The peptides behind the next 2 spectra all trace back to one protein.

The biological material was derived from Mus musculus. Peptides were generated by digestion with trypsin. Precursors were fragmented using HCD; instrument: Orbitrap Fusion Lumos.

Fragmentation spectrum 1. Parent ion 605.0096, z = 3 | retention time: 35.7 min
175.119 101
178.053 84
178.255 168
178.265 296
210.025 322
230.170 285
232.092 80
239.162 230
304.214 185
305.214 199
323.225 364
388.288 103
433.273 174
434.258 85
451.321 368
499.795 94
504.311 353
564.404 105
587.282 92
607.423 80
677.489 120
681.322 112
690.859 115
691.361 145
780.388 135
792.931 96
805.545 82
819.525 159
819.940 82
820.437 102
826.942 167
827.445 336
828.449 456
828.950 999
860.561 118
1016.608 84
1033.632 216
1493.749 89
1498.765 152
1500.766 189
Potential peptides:
  [+304.2071]-EC[+57.0215]SVPTLDRK[+304.2071]: 99%
Peak annotations: y1 (451.32); y6 (1033.63); whole tag (305.21); y2++ (304.21); b4 (780.39); b3 (681.32); b1 (434.26); y6-NH3 (1016.61); y2 (607.42)

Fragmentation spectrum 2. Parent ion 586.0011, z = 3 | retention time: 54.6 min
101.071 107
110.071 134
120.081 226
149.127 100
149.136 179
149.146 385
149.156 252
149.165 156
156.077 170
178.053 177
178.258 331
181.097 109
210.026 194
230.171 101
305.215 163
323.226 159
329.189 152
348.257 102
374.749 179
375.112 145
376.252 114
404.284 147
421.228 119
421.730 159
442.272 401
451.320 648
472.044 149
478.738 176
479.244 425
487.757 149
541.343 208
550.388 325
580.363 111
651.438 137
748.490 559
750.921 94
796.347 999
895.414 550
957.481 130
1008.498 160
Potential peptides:
  [+304.2071]-TDC[+57.0215]DVLPTVK[+304.2071]: 99%
Peak annotations: b4 (796.35); y1 (451.32); y4 (748.49); b5 (895.41); y2 (550.39); y4++ (374.75); whole tag (305.22); b6 (1008.50); y3 (651.44)

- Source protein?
  Complement factor H (Cfh, P06909).

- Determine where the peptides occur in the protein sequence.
  ECSVPTLDRK (568-577), TDCDVLPTVK (992-1001).

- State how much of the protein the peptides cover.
  The sequence coverage is 20 of 1234 residues, equal to 2%.